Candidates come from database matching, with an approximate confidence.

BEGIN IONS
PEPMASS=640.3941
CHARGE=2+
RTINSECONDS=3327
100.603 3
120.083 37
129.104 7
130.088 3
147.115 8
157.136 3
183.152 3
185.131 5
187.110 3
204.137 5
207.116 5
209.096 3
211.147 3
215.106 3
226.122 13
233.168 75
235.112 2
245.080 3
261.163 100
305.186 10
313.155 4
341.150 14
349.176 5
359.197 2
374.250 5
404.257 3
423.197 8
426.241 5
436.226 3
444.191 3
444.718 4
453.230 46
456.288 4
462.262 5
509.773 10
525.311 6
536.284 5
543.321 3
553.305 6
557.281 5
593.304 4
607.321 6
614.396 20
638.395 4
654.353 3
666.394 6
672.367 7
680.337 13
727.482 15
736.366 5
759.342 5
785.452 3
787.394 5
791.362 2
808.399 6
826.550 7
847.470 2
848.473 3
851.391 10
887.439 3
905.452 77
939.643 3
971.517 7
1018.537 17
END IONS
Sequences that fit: {"KN[Ammonia-loss]DLVLPLVTGK": "45%"}
Marked peaks: 129.104 (y1-H2O), 130.088 (y1-NH3), 147.115 (y1), 187.110 (y2-NH3), 204.137 (y2), 209.096 (b2-NH3), 226.122 (b2), 305.186 (y3), 313.155 (a3), 341.150 (b3), 404.257 (y4), 436.226 (b4-H2O), 525.311 (a5), 536.284 (b5-NH3), 553.305 (b5), 614.396 (y6), 638.395 (a6), 666.394 (b6), 727.482 (y7), 826.550 (y8), 939.643 (y9)

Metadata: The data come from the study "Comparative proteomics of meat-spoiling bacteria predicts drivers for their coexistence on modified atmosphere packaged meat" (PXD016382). Sample details: material: bacterial cells; medium: meat simulation medium; time: exponential growth phase. The sample was digested using trypsin. Fragmentation by HCD; spectra measured on Q Exactive HF-X.